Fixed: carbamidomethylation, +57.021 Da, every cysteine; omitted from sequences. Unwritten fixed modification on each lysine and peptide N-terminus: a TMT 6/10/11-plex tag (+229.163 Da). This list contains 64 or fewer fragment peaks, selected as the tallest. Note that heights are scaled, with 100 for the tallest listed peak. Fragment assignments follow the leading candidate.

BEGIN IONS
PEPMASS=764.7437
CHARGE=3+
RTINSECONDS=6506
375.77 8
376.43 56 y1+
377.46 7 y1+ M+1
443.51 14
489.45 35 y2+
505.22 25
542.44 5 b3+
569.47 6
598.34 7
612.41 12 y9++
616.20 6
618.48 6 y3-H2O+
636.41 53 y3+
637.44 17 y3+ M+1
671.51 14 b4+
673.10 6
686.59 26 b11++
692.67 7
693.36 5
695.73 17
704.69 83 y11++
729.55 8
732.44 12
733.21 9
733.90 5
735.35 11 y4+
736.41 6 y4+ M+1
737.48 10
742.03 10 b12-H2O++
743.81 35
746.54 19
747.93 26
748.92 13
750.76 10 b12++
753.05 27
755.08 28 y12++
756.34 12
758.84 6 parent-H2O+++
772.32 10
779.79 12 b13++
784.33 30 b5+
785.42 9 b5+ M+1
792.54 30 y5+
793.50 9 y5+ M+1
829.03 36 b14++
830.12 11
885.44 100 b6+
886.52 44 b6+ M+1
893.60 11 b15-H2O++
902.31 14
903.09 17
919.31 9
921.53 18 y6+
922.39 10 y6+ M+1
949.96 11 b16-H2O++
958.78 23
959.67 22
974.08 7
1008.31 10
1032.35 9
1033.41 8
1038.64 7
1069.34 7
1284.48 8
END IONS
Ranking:
#1 SPQELTPSSQSEGVM(+15.99)LK - 99%
Elemental formula: C92[13C]8H168N22[15N]2O34S
Monoisotopic mass: 2291.2085 Da
Cleavages seen: 11 of 16
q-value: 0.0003
Source protein: Transcription cofactor vestigial-like protein 1 (VGLL1, Q99990)
Location: 54-70
Neutral mass: 2291.209 Da
Residues the ladder does not order: S1-Q3, P7-S8, S9-S11

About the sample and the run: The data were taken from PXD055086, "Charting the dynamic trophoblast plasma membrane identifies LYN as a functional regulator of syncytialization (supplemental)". Sample species: Homo sapiens. Conditions of this sample: extract: streptavidin enrichment of proximity-biotinylated plasma membrane proteins. Protein cleavage by trypsin. The measurements used Orbitrap Fusion Lumos as the mass spectrometer and CID for fragmentation. The fragment scans are low resolution (about ±0.5 m/z).